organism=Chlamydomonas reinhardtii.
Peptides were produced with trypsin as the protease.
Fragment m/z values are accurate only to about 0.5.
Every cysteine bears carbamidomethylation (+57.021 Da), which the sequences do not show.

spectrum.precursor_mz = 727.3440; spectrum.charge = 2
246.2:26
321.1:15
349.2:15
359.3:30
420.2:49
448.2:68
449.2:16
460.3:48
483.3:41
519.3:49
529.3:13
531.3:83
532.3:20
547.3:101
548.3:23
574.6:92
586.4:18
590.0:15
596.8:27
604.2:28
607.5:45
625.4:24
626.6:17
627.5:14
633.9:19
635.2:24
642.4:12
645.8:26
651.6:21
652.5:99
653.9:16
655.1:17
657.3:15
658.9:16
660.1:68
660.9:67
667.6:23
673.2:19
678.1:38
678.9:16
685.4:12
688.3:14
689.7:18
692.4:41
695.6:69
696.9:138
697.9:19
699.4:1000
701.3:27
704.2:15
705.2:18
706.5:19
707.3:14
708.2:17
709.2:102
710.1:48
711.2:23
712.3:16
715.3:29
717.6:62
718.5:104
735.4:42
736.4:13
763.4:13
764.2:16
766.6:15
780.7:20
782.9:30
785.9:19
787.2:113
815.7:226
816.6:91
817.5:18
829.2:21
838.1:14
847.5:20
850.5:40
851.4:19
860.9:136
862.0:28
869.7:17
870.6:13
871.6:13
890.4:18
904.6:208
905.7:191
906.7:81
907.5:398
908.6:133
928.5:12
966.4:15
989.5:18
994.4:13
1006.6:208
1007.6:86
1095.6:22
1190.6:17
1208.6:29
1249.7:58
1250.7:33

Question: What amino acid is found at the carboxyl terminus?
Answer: R, that is, arginine.

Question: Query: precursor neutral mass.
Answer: From (m/z − 1.00728) × 2 we get 1452.673 Da.

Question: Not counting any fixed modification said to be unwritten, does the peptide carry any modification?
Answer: Yep: oxidation on M2.

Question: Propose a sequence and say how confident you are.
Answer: GM[Oxidation]GWVGDQFTIAR
Certainty: confident

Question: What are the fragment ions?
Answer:
y2 246.2
y3 359.3
a4 420.2
b4 448.2
b4 M+1 449.2
y4 460.3
a5 519.3
b5 547.3
b5 M+1 548.3
b6 604.2
y5 607.5
y11^2 625.4
b7-18 701.3
p-18^2 718.5
y6 735.4
y6 M+1 736.4
b8 847.5
y7 850.5
y7 M+1 851.4
y8 907.5
y8 M+1 908.6
y9 1006.6
y9 M+1 1007.6
b10 1095.6
b11 1208.6
y11 1249.7
y11 M+1 1250.7